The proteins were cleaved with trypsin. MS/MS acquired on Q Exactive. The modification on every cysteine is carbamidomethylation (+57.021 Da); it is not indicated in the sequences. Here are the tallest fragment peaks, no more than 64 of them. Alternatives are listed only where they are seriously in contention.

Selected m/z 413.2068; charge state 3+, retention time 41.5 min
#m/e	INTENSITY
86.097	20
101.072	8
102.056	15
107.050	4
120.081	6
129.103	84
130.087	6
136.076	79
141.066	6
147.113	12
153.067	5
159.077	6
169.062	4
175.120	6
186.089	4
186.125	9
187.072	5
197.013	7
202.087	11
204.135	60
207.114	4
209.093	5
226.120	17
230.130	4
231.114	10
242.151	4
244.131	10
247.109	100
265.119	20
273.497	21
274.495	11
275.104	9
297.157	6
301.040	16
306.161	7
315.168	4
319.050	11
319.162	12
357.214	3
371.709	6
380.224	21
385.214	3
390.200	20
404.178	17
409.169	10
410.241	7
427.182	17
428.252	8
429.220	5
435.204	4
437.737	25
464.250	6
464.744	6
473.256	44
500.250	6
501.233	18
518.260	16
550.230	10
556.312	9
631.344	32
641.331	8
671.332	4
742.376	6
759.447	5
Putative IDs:
#1 EYADKLQADGK	0.99
Mods: none; Elemental formula: C53H84N14O20; Matched intensity: 62%; Backbone bonds with an ion: 9 of 10; Precursor neutral mass: 1236.599 Da
Annotation: 86.097 -> imm. L/I; 101.072 -> imm. Q; 102.056 -> a1; 129.103 -> y1-H2O; 130.087 -> y1-NH3; 136.076 -> imm. Y; 147.113 -> y1; 159.077 -> int. AD-CO; 186.125 -> y2-H2O; 187.072 -> int. AD; 204.135 -> y2; 242.151 -> int. LQ; 244.131 -> int. DK; 265.119 -> a2; 275.104 -> b2-H2O; 315.168 -> int. ADK; 319.162 -> y3; 357.214 -> int. DKL; 371.709 -> y7-NH3++; 380.224 -> y7++; 390.200 -> y4; 428.252 -> int. ADKL; 429.220 -> y8-NH3++; 437.737 -> y8++; 464.250 -> y9-H2O++; 464.744 -> y9-NH3++; 473.256 -> y9++; 500.250 -> y5-H2O; 501.233 -> y5-NH3; 518.260 -> y5; 631.344 -> y6; 759.447 -> y7